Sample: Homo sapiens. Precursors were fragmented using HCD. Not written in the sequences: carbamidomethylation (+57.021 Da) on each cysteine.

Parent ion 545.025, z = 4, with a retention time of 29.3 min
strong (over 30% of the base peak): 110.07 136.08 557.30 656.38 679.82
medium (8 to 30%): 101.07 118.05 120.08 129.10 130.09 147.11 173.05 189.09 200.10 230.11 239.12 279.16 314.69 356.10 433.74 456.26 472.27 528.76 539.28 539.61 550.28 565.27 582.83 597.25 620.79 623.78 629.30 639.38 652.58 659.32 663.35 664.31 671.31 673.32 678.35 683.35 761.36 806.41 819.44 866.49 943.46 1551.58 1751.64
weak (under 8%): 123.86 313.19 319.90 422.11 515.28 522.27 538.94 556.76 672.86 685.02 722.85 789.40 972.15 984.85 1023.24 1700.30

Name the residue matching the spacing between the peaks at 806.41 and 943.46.
The difference is 137.05, which corresponds to histidine (H), residue mass 137.06.

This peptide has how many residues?
The peptide has 18 residues.

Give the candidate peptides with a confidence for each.
- TARLDVYTQWHQQSQSTK (prob. 99%)

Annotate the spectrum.
* 101.07 = imm(Q)
* 110.07 = imm(H)
* 129.10 = y1-H2O
* 130.09 = y1-NH3
* 136.08 = imm(Y)
* 147.11 = y1
* 189.09 = internal ST
* 230.11 = internal TQ
* 279.16 = b5++
* 456.26 = internal ARLD
* 550.28 = y5
* 556.76 = y9-NH3++
* 557.30 = b5
* 565.27 = y9++
* 620.79 = y10-NH3++
* 629.30 = y10++
* 656.38 = b6
* 671.31 = y11-NH3++
* 678.35 = y6
* 679.82 = y11++
* 761.36 = y12++
* 806.41 = y7
* 819.44 = b7
* 943.46 = y8

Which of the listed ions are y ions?
y1, y5, y6, y7, y8, y9, y10, y11 and y12.

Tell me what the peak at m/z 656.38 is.
The ion b6 gives the peak at m/z 656.38; it corresponds to the first 6 residues (TARLDV), charge 1+.

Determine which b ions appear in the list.
b5, b6 and b7.